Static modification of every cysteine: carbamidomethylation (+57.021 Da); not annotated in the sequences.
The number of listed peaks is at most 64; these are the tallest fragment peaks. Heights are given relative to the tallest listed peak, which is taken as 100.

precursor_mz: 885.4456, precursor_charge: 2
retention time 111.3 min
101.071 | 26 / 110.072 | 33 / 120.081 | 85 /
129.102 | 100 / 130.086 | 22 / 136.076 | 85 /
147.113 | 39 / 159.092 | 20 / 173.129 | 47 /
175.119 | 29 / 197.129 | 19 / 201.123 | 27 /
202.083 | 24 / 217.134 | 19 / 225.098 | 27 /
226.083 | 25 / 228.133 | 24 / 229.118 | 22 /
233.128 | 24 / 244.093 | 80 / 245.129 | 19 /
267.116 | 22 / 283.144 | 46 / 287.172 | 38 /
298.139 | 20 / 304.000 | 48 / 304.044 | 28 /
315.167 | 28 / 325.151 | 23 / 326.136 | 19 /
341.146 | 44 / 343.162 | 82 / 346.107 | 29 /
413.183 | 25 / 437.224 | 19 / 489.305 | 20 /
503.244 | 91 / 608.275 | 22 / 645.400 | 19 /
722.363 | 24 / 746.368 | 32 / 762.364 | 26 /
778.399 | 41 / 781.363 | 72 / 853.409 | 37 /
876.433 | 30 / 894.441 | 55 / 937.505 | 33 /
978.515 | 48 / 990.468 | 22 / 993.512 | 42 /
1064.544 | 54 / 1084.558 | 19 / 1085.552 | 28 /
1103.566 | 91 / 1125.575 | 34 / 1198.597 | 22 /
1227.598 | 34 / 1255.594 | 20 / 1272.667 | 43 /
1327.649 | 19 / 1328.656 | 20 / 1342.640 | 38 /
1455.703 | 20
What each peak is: 175.119: y(1), 781.363: y(8), 894.441: y(9), 993.512: y(10), 1064.544: y(11), 1227.598: y(12), 1342.640: y(13), 1455.703: y(14), 202.083: b(3), 315.167: b(4), 876.433: b(9), 287.172: a(4), 228.133: internal-GGI, 120.081: imm(F), 136.076: imm(Y)
Possible identities:
  SGGILDYAVIGNSGSGFR (prob. 99%)
Mods: none; Chemical formula: C77H120N22O26; Precursor error: +1.3 ppm; Bond coverage: 9 of 17; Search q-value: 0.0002; Residues the ladder does not order: S1-G3, G11-F17

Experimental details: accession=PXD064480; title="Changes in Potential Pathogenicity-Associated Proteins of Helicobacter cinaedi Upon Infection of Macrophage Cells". This sample is of Helicobacter cinaedi CCUG 18818 = ATCC BAA-847 origin. Proteome of Helicobacter cinaedi strain BAA-847 was profiled under standard culture conditions and after 24 h infection of M1-type macrophages derived from donor blood, to find proteins linked to pathogenicity and foam cell formation. Conditions of this sample: strain: ATCC BAA-847. The sample was digested using trypsin. Acquired on Q Exactive HF.